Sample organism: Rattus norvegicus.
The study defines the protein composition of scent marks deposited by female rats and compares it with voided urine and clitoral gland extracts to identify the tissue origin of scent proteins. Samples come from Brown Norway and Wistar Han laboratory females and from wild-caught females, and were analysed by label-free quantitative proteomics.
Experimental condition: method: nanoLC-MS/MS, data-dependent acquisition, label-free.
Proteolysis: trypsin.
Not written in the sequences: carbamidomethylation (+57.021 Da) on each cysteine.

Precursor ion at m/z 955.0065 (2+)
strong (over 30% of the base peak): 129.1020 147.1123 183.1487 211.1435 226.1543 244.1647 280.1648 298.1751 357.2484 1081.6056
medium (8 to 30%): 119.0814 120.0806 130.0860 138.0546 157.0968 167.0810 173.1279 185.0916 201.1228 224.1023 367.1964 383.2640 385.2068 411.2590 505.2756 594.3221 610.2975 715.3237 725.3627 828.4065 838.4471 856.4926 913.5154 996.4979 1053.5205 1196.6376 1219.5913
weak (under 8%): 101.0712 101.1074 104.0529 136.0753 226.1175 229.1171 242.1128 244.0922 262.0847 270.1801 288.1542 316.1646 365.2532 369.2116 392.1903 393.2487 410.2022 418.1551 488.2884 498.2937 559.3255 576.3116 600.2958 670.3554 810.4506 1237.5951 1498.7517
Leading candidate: LPSLSSQDPAGPSLAMLPK
Match probability: 99%
Other candidates: none found
Mass error: -2.2 ppm | Share of listed intensity explained: 81% | Backbone bonds with an ion: 14 of 18 | Protein match: Inter alpha-trypsin inhibitor, heavy chain 4 (Itih4, F7EYF5) | Location: 703-721 | Taxon: Rattus norvegicus | Termini: one end was not made by the enzyme | Order not fixed by the main ion series: L1-P2, S6-Q7, P9-A10, P12-S13
What each peak is:
mz,ion
147.1123,y(1)+
244.1647,y(2)+
357.2484,y(3)+
488.2884,y(4)+
559.3255,y(5)+
856.4926,y(8)+
913.5154,y(9)+
1081.6056,y(11)+
1196.6376,y(12)+
1498.7517,y(15)+
211.1435,b(2)+
298.1751,b(3)+
411.2590,b(4)+
498.2937,b(5)+
828.4065,b(8)+
996.4979,b(10)+
1053.5205,b(11)+
1237.5951,b(13)+
129.1020,y(1)-H2O+
130.0860,y(1)-NH3+
226.1543,y(2)-H2O+
280.1648,b(3)-H2O+
393.2487,b(4)-H2O+
1219.5913,b(13)-H2O+
183.1487,a(2)+
270.1801,a(3)+
383.2640,a(4)+
157.0968,internal-PS-CO
167.0810,internal-PS-H2O
173.1279,internal-SL-CO
185.0916,internal-PS
201.1228,internal-SL
224.1023,internal-GPS-H2O
226.1175,internal-PAG
242.1128,internal-GPS
244.0922,internal-QD
288.1542,internal-SLS
369.2116,internal-PSLA
385.2068,internal-PSLS
410.2022,internal-PAGPS
418.1551,internal-SSQD
600.2958,internal-PSLSSQ
101.0712,immonium Q
101.1074,immonium K
104.0529,immonium M